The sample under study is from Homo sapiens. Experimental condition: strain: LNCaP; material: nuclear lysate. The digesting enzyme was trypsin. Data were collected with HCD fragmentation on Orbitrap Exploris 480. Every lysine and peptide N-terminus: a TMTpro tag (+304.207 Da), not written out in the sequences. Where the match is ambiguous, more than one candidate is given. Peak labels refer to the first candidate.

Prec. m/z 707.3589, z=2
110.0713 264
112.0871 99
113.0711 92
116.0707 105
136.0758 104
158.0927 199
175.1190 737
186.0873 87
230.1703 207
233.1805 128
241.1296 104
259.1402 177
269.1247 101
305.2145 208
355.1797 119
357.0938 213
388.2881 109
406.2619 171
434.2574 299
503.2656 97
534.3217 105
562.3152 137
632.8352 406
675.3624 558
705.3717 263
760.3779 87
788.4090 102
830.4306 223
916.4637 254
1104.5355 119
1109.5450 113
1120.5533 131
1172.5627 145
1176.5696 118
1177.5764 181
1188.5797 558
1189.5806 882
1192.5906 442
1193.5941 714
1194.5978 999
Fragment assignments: 175.1190 is y(1), 705.3717 is y(6), 434.2574 is b(1), 562.3152 is b(2), 158.0927 is y(1)-NH3, 259.1402 is y(2)-NH3, 503.2656 is y(4)-NH3, 788.4090 is y(7)-CH4SO, 916.4637 is y(8)-CH4SO, 830.4306 is b(5)-CH4SO, 1120.5533 is b(7)-H2O, 406.2619 is a(1), 534.3217 is a(2), 675.3624 is p-CH4SO++, 112.0871 is imm R-NH3, 305.2145 is tag ion
Interpretation: EQM(+15.99)GQMLTR (confident, 99%)
Modifications: oxidation on M3; Molecular formula: C51[13C]7H101N15[15N]2O19S2; Calculated mass: 1412.7077 Da; Mass error: -3.1 ppm; Matched intensity: 37%; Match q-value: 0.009; Protein: Transcriptional regulator QRICH1 (QRICH1, Q2TAL8); Protein positions: 748-756; Organism: Homo sapiens; Residues the ladder does not order: G4-T8